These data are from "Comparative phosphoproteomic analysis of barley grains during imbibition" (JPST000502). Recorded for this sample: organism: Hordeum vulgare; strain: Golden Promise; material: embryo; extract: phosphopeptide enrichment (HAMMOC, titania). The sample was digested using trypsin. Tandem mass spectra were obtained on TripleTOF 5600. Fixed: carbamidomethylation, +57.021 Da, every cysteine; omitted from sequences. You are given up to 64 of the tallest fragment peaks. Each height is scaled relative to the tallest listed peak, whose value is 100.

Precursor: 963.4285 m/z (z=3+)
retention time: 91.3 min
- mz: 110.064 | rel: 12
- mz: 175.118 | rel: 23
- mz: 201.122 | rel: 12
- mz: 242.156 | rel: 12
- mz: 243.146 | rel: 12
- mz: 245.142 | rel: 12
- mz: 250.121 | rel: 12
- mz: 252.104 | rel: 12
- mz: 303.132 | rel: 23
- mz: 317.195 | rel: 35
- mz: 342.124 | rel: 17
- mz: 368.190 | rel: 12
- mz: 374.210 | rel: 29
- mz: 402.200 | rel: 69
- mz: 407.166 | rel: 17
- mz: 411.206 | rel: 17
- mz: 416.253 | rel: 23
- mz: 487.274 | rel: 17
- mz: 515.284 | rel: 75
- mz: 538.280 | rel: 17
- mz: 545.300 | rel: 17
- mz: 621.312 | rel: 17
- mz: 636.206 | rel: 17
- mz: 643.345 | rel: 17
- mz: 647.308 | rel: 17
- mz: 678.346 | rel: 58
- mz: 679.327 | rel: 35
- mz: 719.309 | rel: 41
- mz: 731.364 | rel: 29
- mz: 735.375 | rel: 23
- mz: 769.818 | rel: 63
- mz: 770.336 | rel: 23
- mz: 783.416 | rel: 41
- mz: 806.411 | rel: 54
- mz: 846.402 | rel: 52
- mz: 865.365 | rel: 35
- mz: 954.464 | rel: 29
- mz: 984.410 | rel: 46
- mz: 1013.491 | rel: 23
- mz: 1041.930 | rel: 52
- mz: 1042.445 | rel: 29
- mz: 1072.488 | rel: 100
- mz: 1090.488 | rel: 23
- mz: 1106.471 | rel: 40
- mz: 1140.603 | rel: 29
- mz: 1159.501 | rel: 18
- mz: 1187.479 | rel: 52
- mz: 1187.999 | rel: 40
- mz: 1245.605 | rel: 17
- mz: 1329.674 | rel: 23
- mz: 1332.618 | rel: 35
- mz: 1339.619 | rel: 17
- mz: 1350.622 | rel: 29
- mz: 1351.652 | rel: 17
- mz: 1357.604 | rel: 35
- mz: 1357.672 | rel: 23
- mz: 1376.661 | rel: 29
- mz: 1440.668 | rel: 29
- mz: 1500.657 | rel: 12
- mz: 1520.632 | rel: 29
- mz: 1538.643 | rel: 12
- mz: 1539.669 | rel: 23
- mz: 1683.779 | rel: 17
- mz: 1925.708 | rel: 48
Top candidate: STNVLYGADWGSVTPTS[Phospho]PEDDAEVAAR 0.45 or STNVLYGADWGSVT[Phospho]PTSPEDDAEVAAR 0.30 or STNVLYGADWGSVTPT[Phospho]SPEDDAEVAAR 0.20
The fragments leave the site open.
Precursor neutral mass: 2887.264 Da
Annotation for the first candidate:
| m/z | ion |
|---|---|
| 1072.488 | y_10 |
| 515.284 | b_5 |
| 402.200 | b_4 |
| 769.818 | y_14++ |
| 678.346 | b_6 |
| 806.411 | b_8 |
| 1187.479 | y_22++ |
| 846.402 | y_8 |
| 1041.930 | y_19++ |
| 984.410 | y_18++ |
| 719.309 | y_13++ |
| 1332.618 | b_13-H2O |
| 317.195 | y_3 |
| 1350.622 | b_13 |
| 731.364 | y_7 |
| 1440.668 | y_14-H3PO4 |
| 1520.632 | y_14-H2O |
| 416.253 | y_4 |
| 175.118 | y_1 |
| 303.132 | b_3 |
| 735.375 | b_7 |
| 1090.488 | b_10-NH3 |
| 545.300 | y_5 |
| 1339.619 | y_13-H3PO4 |
| 1683.779 | y_17-H3PO4 |
| 1538.643 | y_14 |
| 201.122 | int. VT |